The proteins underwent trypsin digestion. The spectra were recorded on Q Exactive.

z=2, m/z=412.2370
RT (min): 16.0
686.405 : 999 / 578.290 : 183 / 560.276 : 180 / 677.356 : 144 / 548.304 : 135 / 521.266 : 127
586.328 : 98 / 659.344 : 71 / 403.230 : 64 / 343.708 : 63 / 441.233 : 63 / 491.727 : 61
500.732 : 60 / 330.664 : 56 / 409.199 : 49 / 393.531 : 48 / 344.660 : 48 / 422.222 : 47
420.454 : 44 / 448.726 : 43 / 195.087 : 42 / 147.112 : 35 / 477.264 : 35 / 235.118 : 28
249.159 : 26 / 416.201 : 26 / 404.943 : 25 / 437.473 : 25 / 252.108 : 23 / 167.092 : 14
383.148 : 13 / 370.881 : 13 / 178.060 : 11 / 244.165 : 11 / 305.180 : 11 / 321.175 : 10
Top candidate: HPETLVK [favoured]
Observed mass: 822.459 Da
Peak labels: y1 147.112, b2 235.118, y6 2+ 343.708, precursor-H2O 2+ 403.230, PETL internal 441.233, b5-H2O 560.276, b5 578.290, b6-H2O 659.344, b6 677.356, y6 686.405